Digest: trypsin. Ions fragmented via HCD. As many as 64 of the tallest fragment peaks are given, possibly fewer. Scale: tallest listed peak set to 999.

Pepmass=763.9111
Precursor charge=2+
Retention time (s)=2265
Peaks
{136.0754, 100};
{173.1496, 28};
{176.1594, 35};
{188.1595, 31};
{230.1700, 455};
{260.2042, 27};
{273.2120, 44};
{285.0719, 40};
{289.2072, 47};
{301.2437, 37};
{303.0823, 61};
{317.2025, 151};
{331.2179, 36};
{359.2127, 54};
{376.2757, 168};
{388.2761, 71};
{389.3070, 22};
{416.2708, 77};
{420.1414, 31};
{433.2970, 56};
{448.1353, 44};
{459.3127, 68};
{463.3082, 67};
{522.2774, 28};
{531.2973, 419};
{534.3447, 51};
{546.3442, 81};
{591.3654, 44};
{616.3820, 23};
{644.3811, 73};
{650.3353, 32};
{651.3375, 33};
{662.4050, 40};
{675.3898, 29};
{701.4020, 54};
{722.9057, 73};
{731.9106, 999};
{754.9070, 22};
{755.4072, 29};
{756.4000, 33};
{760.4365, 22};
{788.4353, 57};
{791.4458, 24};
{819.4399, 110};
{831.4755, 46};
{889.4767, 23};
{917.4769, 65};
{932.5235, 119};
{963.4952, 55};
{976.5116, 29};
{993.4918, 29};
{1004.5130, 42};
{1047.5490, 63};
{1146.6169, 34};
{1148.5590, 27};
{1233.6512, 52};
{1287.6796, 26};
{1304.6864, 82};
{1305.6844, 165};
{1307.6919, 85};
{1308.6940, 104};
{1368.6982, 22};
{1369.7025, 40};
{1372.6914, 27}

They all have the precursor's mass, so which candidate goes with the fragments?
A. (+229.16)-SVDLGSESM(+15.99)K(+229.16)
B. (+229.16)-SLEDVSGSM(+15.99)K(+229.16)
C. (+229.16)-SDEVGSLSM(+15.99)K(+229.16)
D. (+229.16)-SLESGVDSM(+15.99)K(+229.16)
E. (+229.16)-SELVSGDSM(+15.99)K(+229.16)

A, which is (+229.16)-SVDLGSESM(+15.99)K(+229.16). Matched ions (b and y): 9 for A, 4 for B, 4 for C, 4 for D and 4 for E.

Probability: 99%
Interpreted peaks:
m/z 230.1700: cleaved tag
m/z 289.2072: a1
m/z 317.2025: b1
m/z 376.2757: y1
m/z 388.2761: a2
m/z 416.2708: b2
m/z 459.3127: y2-CH4SO
m/z 531.2973: b3
m/z 546.3442: y3-CH4SO
m/z 616.3820: a4
m/z 644.3811: b4
m/z 675.3898: y4-CH4SO
m/z 701.4020: b5
m/z 731.9106: precursor-CH4SO++
m/z 754.9070: precursor-H2O++
m/z 755.4072: precursor-H2O++ 13C
m/z 760.4365: a6
m/z 788.4353: b6
m/z 819.4399: y6-CH4SO
m/z 889.4767: a7
m/z 917.4769: b7
m/z 932.5235: y7-CH4SO
m/z 976.5116: a8
m/z 1004.5130: b8
m/z 1047.5490: y8-CH4SO
m/z 1146.6169: y9-CH4SO